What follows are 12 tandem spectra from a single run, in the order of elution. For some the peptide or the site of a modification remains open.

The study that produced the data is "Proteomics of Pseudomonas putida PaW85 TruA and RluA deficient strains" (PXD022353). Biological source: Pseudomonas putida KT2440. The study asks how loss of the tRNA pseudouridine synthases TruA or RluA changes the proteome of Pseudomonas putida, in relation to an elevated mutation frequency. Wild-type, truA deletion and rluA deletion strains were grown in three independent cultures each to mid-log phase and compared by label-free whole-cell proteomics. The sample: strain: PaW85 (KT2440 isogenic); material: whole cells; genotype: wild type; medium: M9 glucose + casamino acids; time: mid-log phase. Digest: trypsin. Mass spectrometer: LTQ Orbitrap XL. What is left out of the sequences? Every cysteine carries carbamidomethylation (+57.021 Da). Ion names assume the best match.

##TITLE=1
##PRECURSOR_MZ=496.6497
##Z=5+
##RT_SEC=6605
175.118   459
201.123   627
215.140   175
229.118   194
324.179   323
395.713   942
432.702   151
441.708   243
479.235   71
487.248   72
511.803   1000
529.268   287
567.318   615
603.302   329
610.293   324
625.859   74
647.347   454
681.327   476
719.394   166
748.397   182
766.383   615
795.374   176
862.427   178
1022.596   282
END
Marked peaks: {"1022.596": "y9", "511.803": "y9++", "625.859": "y11++ +VE", "610.293": "b7", "681.327": "b8 +A", "795.374": "b9 +N", "441.708": "b10++ +S", "567.318": "y10-H2O++", "432.702": "b10-H2O++"}
Leading candidate: SGSHLGAANSCWVEPDKHTLALK picked at isotope +1 (probable)
Calculated monoisotopic mass: 2477.2121 Da
Bond coverage: 6 of 22
Observed mass: 2478.212 Da (M+1 peak)
Stretches of unproven order: S1-A7, C11-W12, V13-E14, P15-K23

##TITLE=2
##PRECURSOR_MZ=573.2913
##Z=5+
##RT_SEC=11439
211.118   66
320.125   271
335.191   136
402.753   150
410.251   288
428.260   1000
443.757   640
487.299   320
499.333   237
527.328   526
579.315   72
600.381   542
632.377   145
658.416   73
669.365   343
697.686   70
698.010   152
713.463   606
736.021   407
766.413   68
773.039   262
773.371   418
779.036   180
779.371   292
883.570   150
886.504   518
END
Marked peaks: {"335.191": "y3 +STK", "579.315": "y5 +ML", "669.365": "y11++", "697.686": "y17+++", "736.021": "y18+++ +D", "779.036": "y19+++ +E", "428.260": "b4", "527.328": "b5 +V", "211.118": "b2-NH3", "410.251": "b4-H2O", "499.333": "a5", "779.371": "y19+++ 13C"}
Leading candidate: ARVTVEDCLEHVDNRFELVMLSTK picked at isotope +1 (probable)
Calculated monoisotopic mass: 2860.4211 Da
Bond coverage: 7 of 23
Observed mass: 2861.420 Da (M+1 peak)
Stretches of unproven order: A1-T4, C8-D13, N14-V19, M20-L21, S22-K24

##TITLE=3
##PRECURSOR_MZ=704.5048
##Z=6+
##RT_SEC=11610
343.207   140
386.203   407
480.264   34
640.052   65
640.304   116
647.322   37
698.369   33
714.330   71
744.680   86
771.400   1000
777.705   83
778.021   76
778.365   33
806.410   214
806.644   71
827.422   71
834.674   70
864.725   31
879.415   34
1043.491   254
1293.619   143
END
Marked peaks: {"343.207": "y3 +PAR", "480.264": "y4 +H", "771.400": "y7 +PGH", "386.203": "y7++", "744.680": "y19+++", "777.705": "y20+++ +V", "1293.619": "b11", "647.322": "b11++", "1043.491": "y18-NH3++"}
Leading candidate: IEQFFTHIGYGIAEGPEVEDDYHNFEALNIPGHHPAR picked at isotope +2 (uncertain)
Observed mass: 4220.985 Da (M+2 peak)

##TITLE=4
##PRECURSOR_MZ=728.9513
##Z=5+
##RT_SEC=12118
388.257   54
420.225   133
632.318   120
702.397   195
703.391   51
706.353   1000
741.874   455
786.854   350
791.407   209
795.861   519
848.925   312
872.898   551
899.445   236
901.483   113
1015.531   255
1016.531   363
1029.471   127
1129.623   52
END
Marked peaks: {"420.225": "y4", "706.353": "y12++", "741.874": "y13++ +A", "791.407": "y14++ +V", "848.925": "y15++ +D", "899.445": "y16++ +T", "632.318": "y17+++ +P", "795.861": "b15++", "872.898": "b17++ +PG", "1029.471": "b20++ +PTD", "786.854": "b15-H2O++"}
Leading candidate: TDKSAFSFQGHPEASPGPTDVAPLFDRFTDAMAK picked at isotope +2 (uncertain)
Observed mass: 3639.720 Da (M+2 peak)

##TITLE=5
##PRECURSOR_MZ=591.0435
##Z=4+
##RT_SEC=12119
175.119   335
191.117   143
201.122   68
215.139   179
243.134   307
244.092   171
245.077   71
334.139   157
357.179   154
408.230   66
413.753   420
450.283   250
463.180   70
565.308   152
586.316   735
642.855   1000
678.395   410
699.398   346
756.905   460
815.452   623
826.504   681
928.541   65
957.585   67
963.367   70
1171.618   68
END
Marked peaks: {"175.119": "y1 +R", "450.283": "y3 +FK", "565.308": "y4 +D", "678.395": "y5 +L", "815.452": "y6 +H", "408.230": "y6++", "928.541": "y7 +L", "1171.618": "y9 +NE", "586.316": "y9++", "642.855": "y10++ +L", "699.398": "y11++ +L", "756.905": "y12++ +D", "334.139": "b3 +FAD", "463.180": "b4 +E", "963.367": "b8", "191.117": "a2", "215.139": "int EL-CO", "243.134": "int EL", "244.092": "int QD", "245.077": "int DE", "357.179": "int QDL"}
Leading candidate: FADEQEQDLLNELHLDFKR picked at isotope +1 (secure)
Calculated monoisotopic mass: 2359.1444 Da
Bond coverage: 12 of 18
Observed mass: 2360.145 Da (M+1 peak)
Stretches of unproven order: F1-D3, Q5-Q7, N11-E12, F17-K18

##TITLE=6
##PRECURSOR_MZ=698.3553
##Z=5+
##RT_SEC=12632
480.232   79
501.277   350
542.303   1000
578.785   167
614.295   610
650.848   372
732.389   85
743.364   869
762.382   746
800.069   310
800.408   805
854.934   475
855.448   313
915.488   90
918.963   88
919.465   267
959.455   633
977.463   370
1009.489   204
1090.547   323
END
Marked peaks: {"542.303": "y6", "1009.489": "y10", "578.785": "y11++ +F", "614.295": "y12++ +A", "854.934": "y17++", "762.382": "y22+++", "800.069": "y23+++ +L", "743.364": "b7", "977.463": "b9 +FS", "1090.547": "b10 +I", "918.963": "b17++", "959.455": "b9-H2O", "480.232": "b9-H2O++", "800.408": "y23+++ 13C"}
Leading candidate: RAVEGTEFSILN(deam)DAFKGPTLIAFSNEHPGAAAR (favoured) or RAVEGTEFSILNDAFKGPTLIAFSNEHPGAAAR picked at isotope +1 (outside chance)
Observed mass: 3486.740 Da

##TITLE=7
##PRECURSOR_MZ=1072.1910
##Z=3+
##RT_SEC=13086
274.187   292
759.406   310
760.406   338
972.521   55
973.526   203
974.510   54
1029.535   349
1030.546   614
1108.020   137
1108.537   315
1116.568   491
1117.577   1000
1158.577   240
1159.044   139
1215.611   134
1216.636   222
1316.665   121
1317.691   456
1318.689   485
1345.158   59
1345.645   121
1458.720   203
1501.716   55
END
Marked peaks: {"274.187": "y2 +VR", "973.526": "y7", "1345.645": "y11", "1108.537": "y19++", "1159.044": "y20++ +T", "1215.611": "y21++ +L", "1345.158": "y23++ +MQ", "1458.720": "y26++ +GGL"}
Leading candidate: NAIGGLMQLTPDMATVQQADGQ(deam)WRELDVR (outside chance) or NAIGGLMQLTPDMATVQ(deam)QADGQWRELDVR (outside chance) or NAIGGLMQLTPDMATVQQ(deam)ADGQWRELDVR (outside chance)
Observed mass: 3213.551 Da

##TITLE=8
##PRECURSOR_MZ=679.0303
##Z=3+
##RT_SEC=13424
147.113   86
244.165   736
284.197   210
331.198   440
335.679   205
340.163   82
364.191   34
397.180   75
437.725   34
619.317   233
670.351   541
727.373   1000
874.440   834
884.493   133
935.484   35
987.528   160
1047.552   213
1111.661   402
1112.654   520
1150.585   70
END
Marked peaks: {"147.113": "y1 +K", "331.198": "y3 +PS", "670.351": "y6 +PNQ", "335.679": "y6++", "727.373": "y7 +G", "364.191": "y7++", "874.440": "y8 +F", "437.725": "y8++", "987.528": "y9 +L", "1150.585": "y10 +Y", "284.197": "b3 +LGI", "884.493": "b9", "1047.552": "b10 +Y", "340.163": "int PNQ", "397.180": "int GPNQ"}
Leading candidate: LGIAPLTSMYLFGPNQPSK picked at isotope +1 (probable)
Calculated monoisotopic mass: 2033.0656 Da
Bond coverage: 8 of 18
Observed mass: 2034.069 Da (M+1 peak)
Stretches of unproven order: L1-I3, A4-M9, P14-Q16, P17-S18

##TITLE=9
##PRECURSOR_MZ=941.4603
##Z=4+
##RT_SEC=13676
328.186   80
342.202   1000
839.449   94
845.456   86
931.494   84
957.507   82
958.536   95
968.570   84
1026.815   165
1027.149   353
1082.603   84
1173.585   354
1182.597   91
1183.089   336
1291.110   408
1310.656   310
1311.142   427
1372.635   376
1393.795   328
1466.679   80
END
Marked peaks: {"968.570": "y8", "1082.603": "y9 +N", "1393.795": "y12 +PTI", "1182.597": "y19++", "1291.110": "y21++ +GC", "1372.635": "y22++ +Y", "342.202": "b3 +IEV", "1173.585": "y19-H2O++", "328.186": "int EVV", "1183.089": "y19++ 13C"}
Leading candidate: IEVVELFWYGCPHCYHFEPTINPWAEKLPK picked at isotope +3 (uncertain)
Observed mass: 3761.812 Da (M+3 peak)

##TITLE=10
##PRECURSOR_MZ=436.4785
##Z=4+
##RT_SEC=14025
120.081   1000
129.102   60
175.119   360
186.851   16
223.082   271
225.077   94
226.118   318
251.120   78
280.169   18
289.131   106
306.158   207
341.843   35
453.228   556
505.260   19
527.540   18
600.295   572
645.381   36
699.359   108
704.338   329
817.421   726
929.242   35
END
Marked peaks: {"175.119": "y1 +R", "306.158": "y2 +M", "453.228": "y3 +F", "600.295": "y4 +F", "699.359": "y5 +V", "704.338": "b6", "817.421": "b7 +L", "289.131": "y2-NH3", "226.118": "int PQ", "120.081": "immonium F"}
Leading candidate: DGVRFELPQVFFMR picked at isotope +2 (secure)
Calculated monoisotopic mass: 1739.8817 Da
Bond coverage: 7 of 13
Observed mass: 1741.885 Da (M+2 peak)
Stretches of unproven order: D1-E6, P8-Q9

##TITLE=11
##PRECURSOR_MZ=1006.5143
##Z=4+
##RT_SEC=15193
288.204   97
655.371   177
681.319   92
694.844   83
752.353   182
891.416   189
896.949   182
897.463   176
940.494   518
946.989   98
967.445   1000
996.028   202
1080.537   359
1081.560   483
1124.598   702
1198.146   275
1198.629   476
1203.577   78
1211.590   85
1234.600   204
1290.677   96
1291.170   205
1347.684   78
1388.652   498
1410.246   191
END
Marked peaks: {"288.204": "y2 +LR", "896.949": "y16++", "996.028": "y18++ +VV", "1124.598": "y21++ +SGI", "1198.146": "y22++ +F", "1290.677": "y24++ +GQ", "1410.246": "y27++ +PAA", "940.494": "y27+++", "1203.577": "b12", "1291.170": "y24++ 13C"}
Leading candidate: LSMAGLEVDSVTPAAGQFSGIVVGEILATEQHPDADKLR picked at isotope +1 (outside chance) or LSMAGLEVDSVTPAAGQ(deam)FSGIVVGEILATEQHPDADKLR (outside chance) or LSMAGLEVDSVTPAAGQFSGIVVGEILATEQ(deam)HPDADKLR (outside chance)
Observed mass: 4022.028 Da (M+1 peak)

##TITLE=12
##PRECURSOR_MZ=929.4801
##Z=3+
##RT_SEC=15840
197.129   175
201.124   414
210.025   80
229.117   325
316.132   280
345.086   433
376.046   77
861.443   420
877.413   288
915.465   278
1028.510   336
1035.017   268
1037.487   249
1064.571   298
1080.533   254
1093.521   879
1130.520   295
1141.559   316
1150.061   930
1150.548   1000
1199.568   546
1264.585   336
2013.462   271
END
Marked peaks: none made
Leading candidate: no confident match
Observed mass: 2785.418 Da